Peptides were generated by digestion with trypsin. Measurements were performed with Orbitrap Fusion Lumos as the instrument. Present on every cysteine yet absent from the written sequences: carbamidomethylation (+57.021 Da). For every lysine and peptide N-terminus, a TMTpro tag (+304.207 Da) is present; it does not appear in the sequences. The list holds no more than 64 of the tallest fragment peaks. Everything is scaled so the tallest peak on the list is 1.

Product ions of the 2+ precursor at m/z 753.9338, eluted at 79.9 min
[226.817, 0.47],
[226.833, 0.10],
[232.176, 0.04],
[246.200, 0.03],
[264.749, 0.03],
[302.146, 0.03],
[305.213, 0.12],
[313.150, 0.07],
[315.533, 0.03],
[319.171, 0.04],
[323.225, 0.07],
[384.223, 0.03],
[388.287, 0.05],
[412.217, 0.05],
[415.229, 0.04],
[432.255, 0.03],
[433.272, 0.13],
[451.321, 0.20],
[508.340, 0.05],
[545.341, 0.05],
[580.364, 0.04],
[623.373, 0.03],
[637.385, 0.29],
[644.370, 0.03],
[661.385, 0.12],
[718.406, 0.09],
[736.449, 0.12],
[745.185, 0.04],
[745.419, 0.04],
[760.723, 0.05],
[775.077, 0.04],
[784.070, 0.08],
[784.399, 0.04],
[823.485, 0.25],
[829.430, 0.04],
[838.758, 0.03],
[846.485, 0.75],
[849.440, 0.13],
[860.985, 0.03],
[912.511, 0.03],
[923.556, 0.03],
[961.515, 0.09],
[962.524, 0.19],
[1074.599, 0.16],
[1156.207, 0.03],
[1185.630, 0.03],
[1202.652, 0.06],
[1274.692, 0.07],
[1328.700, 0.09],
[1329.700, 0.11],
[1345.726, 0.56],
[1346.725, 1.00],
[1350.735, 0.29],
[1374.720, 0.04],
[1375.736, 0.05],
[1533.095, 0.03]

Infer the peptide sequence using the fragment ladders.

Precursor m/z = 753.9338, charge = 2+, neutral mass = 1505.853 Da.

Series: y; read from: C-terminus; start: water plus a proton (19.018):
y? 319.171: +300.153 = an open gap
y? 432.255: +113.084 = L/I
y? 545.341: +113.086 = L/I
y? 846.485: +301.144 = an open gap
y? 961.515: +115.030 = D
y? 1074.599: +113.084 = L/I
Beyond the last y ion, up to the whole peptide (MH+): 432.26 = Q with the terminal +304.21

Take a proton (1.007) as the start and read the b series from the N-terminus:
b1 433.272: +432.265 = Q with the terminal +304.21
b3 661.385: +228.113 = a gap that may be D + L/I, or E + V, or M + P (this step gives no order)
b4 718.406: +57.021 = G
b5 849.440: +131.034 = M
b6 962.524: +113.084 = L/I

Together the steps give QLDGMLLL(300.153 Da), with each open stretch written as its mass. L stands for leucine or isoleucine, which have the same mass.

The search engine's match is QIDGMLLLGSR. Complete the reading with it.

300.153: GSR, 300.155 by calculation
Whole peptide: calculated 1505.856 Da, measured 1505.853.

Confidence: near certain
Marked peaks:
302.15: y3-NH3
305.21: intact tag
319.17: y3
415.23: y4-NH3
432.26: y4
433.27: b1
545.34: y5
644.37: b3-NH3
661.39: b3
718.41: b4
745.42: prec-NH3 2+
846.49: y8
849.44: b5
961.52: y9
962.52: b6
1074.60: y10